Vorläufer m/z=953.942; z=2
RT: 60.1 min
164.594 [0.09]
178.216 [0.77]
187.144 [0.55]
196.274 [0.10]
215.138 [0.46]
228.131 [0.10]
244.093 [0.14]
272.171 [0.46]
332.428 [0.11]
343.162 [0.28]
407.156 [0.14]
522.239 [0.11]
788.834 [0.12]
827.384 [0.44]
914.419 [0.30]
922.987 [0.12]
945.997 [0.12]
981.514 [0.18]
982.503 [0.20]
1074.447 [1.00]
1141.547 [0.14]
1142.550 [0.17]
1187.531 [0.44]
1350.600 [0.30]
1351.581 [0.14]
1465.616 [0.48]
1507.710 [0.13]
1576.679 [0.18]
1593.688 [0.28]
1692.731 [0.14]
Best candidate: TIVQDYIC[+57.0215]SPHAESMR
Posterior probability: 0.99
Modified residues: carbamidomethylation on C8
Formula: C80H127N23O27S2
Calculated monoisotopic mass: 1905.8713 Da
Backbone bonds with an ion: 9 of 15
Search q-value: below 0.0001
Protein: Ras-specific guanine nucleotide-releasing factor 2 (RASGRF2, O14827)
Position in protein: 227-242
Taxon: Homo sapiens
Measured neutral mass: 1905.869 Da
Stretches of unproven order: T1-I2, P10-A12, E13-R16
Peaks accounted for: y4 = 522.239, y7 = 827.384, y8 = 914.419, y9 = 1074.447, y10 = 1187.531, y11 = 1350.600, y12 = 1465.616, y13 = 1593.688, y14 = 1692.731, b2 = 215.138, y13-NH3 = 1576.679, y13-NH3++ = 788.834, a2 = 187.144, internal QD = 244.093, internal VQD = 343.162, internal QDY = 407.156

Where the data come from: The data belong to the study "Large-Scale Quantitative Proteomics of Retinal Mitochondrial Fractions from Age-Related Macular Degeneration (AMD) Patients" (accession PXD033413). The sample material stems from Homo sapiens. Experimental condition: material: retinal pigment epithelium, organelle-enriched fraction; clinical group: early AMD (Minnesota Grading System stage 2). Digestion of the proteins employed trypsin. Analysis was carried out on Orbitrap Fusion Lumos.